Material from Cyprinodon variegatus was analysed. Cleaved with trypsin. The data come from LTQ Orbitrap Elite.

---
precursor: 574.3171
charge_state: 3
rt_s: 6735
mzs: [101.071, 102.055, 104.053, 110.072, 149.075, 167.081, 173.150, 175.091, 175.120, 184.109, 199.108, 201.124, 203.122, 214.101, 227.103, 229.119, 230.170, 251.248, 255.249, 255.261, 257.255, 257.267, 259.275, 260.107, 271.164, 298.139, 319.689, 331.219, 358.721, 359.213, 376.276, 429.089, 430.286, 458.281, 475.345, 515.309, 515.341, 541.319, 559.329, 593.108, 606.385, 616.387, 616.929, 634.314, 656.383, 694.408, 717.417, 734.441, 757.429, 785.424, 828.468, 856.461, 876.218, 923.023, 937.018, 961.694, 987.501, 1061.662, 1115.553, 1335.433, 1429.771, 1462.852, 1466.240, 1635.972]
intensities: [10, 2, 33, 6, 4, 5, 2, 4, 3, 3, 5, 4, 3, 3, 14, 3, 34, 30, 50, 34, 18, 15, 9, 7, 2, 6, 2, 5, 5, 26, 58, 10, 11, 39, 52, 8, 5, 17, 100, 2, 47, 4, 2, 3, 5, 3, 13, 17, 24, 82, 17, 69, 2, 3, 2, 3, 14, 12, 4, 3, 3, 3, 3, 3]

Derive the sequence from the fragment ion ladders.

The precursor ion at m/z 574.3171 carries charge 3+, so its neutral mass is 1719.929 Da.

y-ion series, C-terminus onward, starting at 19.018 (water plus a proton):
y1 376.276: +357.258 = K(+229.16)
y2 475.345: +99.069 = V
y3 606.385: +131.040 = M
y4 734.441: +128.056 = Q
Last y ion to whole peptide (MH+): 986.50 = residues not identified by this step

Start at 1.007 (a proton) and follow the b series from the N-terminus:
b1 359.213: +358.206 = E with the terminal +229.16
b2 458.281: +99.068 = V
b3 559.329: +101.048 = T
b4 656.383: +97.054 = P
b5 785.424: +129.041 = E
b6 856.461: +71.037 = A
b7 987.501: +131.040 = M
b8 1115.553: +128.052 = Q
Subtract the last b ion from the whole peptide (MH+, less water): 587.37 = residues not identified by this step

We match the spectrum to [+229.1629]-EVTPEAMQMVK[+229.1629], calculated mass 1719.931 Da.

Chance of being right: 99%
Peaks accounted for: 559.329 is b3, 785.424 is b5, 856.461 is b6, 376.276 is y1, 475.345 is y2, 606.385 is y3, 458.281 is b2, 230.170 is cleaved tag, 104.053 is immonium M, 359.213 is b1, 757.429 is a5, 734.441 is y4, 541.319 is b3-H2O, 828.468 is a6, 987.501 is b7, 227.103 is int(PE), 717.417 is y4-NH3, 430.286 is a2, 101.071 is immonium Q, 260.107 is int(MQ), 298.139 is int(PEA), 199.108 is int(TP), 331.219 is a1, 656.383 is b4, 1115.553 is b8, 201.124 is int(VT), 102.055 is immonium E